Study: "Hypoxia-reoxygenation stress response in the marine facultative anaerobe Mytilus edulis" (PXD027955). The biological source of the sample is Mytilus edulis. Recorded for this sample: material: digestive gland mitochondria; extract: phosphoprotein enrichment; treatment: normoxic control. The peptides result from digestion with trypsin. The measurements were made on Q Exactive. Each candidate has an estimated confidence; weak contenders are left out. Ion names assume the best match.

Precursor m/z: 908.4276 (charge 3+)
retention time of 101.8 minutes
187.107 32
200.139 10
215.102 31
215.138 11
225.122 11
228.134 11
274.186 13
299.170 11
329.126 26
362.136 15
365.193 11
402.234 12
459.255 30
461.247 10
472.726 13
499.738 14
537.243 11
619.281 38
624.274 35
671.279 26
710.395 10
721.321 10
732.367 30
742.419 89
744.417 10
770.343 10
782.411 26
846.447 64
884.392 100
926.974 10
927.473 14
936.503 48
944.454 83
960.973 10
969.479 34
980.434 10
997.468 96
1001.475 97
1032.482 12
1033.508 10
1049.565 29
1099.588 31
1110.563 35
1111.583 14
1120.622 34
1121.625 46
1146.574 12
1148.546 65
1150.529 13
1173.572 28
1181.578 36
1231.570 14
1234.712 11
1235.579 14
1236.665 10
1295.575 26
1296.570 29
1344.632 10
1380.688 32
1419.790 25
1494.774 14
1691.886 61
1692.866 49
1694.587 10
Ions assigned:
m/z 274.186: y2 +VR
m/z 782.411: y6
m/z 1099.588: y9 +GFI
m/z 1236.665: y10 +H
m/z 1380.688: y12 +GS
m/z 1691.886: y15 +PTL
m/z 846.447: y15^2
m/z 960.973: y17^2 +ND
m/z 1181.578: y21^2
m/z 215.102: b2 +DV
m/z 362.136: b3 +M[Oxidation]
m/z 187.107: a2
m/z 329.126: internal PAC[Carbamidomethyl]
m/z 671.279: internal PAC[Carbamidomethyl]LND
Possible peptides:
- DVM[Oxidation]PAC[Carbamidomethyl]LNDPTLGSHGFIHLEEVR, probability 0.90
Elemental formula: C117H183N33O38S2
Calculated mass: 2722.2843 Da
Matched intensity: 23%
Bonds covered: 9 of 23
Another precursor seems to contribute: ELGLNNDITNM[Oxidation]AGGAIALGHPLAASGAR, charge 3, m/z 907.47; its peaks: y5 461.247, y8 742.419, y10 936.503, y12 1120.622